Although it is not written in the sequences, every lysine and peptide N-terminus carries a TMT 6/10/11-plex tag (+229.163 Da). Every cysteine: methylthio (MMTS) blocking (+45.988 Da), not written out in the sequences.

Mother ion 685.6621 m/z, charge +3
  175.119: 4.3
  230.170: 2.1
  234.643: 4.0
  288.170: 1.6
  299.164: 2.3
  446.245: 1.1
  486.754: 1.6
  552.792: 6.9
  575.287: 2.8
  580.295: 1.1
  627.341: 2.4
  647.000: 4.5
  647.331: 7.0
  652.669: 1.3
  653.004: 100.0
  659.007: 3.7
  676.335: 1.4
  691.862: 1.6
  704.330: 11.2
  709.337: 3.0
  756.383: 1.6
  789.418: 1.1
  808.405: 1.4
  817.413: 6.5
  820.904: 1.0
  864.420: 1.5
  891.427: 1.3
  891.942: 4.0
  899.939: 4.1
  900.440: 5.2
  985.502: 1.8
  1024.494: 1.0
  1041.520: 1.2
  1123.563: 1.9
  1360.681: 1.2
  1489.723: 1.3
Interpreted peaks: 175.12 -> y1, 230.17 -> whole tag, 234.64 -> y3++, 299.16 -> y4++, 446.25 -> b2, 486.75 -> y7++, 575.29 -> b3, 580.30 -> y4-NH3, 627.34 -> y10-H3PO4++, 653.00 -> precursor-H3PO4+++, 676.34 -> y10++, 691.86 -> y11-H3PO4++, 704.33 -> b4, 709.34 -> y5-NH3, 756.38 -> y12-H3PO4++, 789.42 -> a5, 808.41 -> y6-NH3, 817.41 -> b5, 820.90 -> y13-H3PO4++, 891.94 -> b13-H3PO4++, 985.50 -> b7-H3PO4, 1041.52 -> y8-H3PO4, 1360.68 -> b10-H3PO4, 1489.72 -> b11-H3PO4
Proposed peptide: SEEEIVS(+79.97)FVEEHRR (prob. 99%)
Elemental formula: C82[13C]4H137N23[15N]O32P | Intensity explained: 80% | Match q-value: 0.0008 | From protein: Calsequestrin-1 (Casq1, O09165) | Position in protein: 248-261 | Taxon: Mus musculus | Termini: one end was not made by the enzyme | Order not fixed by the main ion series: S1-E2, V6-S7, F8-E10, H12-R13

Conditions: Sampled organism(s): Mus musculus. Conditions of this sample: strain: C57BL/6J; material: quadriceps muscle; extract: TiO2 phosphopeptide enrichment (acetyl-lysine flow-through); sex: female; mixed groups: young, aged, aged + Corylin, pooled reference. Proteolysis was carried out with trypsin. Instrument used: Orbitrap Fusion Lumos.